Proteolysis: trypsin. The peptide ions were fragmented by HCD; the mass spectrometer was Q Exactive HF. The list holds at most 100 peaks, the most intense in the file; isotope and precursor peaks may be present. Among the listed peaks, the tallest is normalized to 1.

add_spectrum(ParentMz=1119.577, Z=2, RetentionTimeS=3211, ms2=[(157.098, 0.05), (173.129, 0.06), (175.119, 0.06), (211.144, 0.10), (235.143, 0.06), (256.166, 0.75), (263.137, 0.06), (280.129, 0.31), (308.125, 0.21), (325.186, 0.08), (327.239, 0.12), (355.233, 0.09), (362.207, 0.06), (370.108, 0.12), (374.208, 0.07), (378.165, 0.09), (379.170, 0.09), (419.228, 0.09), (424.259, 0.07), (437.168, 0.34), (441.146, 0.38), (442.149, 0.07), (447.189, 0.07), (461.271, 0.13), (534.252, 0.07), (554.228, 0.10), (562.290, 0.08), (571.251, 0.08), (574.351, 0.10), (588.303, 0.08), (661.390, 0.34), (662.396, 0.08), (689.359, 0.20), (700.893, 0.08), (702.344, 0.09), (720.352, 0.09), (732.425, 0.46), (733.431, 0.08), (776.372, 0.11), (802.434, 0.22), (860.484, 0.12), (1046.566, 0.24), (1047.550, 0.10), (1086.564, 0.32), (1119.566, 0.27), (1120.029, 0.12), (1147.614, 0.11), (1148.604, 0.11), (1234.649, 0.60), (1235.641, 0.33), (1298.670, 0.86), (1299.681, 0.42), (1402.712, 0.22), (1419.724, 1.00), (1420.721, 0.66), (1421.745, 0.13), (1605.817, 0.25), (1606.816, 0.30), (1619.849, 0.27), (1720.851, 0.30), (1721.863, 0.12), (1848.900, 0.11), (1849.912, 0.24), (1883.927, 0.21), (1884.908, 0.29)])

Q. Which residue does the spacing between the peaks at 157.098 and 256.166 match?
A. A difference of 99.068 is observed; it matches valine (V), residue mass 99.068.

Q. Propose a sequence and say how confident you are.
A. VGVVYDSVGQSTWQASLNSLK
Confidence: secure

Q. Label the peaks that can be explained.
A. 157.098 [b2], 235.143 [int. VY-CO], 256.166 [b3], 263.137 [int. VY], 327.239 [a4], 355.233 [b4], 362.207 [int. VVY], 378.165 [int. VYD], 419.228 [int. GVVY], 461.271 [y4], 574.351 [y5], 661.390 [y6], 662.396 [y6 M+1], 702.344 [b7-H2O], 720.352 [b7], 732.425 [y7], 733.431 [y7 M+1], 860.484 [y8], 1046.566 [y9], 1147.614 [y10], 1234.649 [y11], 1402.712 [y13-NH3], 1419.724 [y13], 1420.721 [y13 M+1], 1605.817 [y15], 1606.816 [y15 M+1], 1720.851 [y16], 1721.863 [y16 M+1], 1883.927 [y17]

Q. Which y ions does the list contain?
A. y4, y5, y6, y7, y8, y9, y10, y11, y13, y15, y16 and y17.

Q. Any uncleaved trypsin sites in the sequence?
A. No missed cleavages.

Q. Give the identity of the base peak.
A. m/z 1419.724 is labelled y13, which refers to the last 13 residues (GQSTWQASLNSLK), charge 1+.